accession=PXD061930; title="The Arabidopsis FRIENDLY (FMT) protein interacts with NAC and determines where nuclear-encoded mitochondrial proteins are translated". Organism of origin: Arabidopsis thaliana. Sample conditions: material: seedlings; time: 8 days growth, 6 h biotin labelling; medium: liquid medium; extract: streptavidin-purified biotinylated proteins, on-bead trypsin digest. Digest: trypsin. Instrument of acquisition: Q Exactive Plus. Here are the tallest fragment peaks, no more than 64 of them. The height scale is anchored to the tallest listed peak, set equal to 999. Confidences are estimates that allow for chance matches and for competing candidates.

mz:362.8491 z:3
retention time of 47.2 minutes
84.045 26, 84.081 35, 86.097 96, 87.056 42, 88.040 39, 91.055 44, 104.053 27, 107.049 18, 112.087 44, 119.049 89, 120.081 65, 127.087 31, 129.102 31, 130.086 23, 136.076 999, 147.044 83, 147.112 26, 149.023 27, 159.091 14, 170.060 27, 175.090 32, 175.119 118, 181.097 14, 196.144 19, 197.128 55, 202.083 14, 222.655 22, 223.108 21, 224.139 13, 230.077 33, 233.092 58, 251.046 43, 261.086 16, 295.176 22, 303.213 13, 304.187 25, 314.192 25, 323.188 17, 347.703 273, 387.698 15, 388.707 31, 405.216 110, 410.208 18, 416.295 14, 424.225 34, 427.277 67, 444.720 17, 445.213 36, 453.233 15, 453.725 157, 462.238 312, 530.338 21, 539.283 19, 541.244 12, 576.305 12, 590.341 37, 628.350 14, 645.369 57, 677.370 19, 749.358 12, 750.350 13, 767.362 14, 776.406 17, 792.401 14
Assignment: YNDSYLRR, very strong, 99%
PTMs: none
Molecular formula: C47H71N15O15
Calculated monoisotopic mass: 1085.5254 Da
Backbone bonds with an ion: 6 of 7
Order not fixed by the main ion series: L6-R7
Explained peaks: 86.097 immonium L/I, 87.056 immonium N, 88.040 immonium D, 112.087 immonium R-17, 136.076 immonium Y, 175.119 y1, 202.083 internal-ND-28, 222.655 y3^2+, 230.077 internal-ND, 261.086 b2-17, 304.187 y4^2+, 314.192 y2-17, 347.703 y5^2+, 405.216 y6^2+, 427.277 y3-17, 453.233 y7-18^2+, 453.725 y7-17^2+, 462.238 y7^2+, 590.341 y4-17, 677.370 y5-17, 792.401 y6-17
Likely also present: QLAMDNIRK, 3+, precursor 363.53. Ions: 147.112 y1, 303.213 y2, 416.295 y3, 530.338 y4, 645.369 y5, 776.406 y6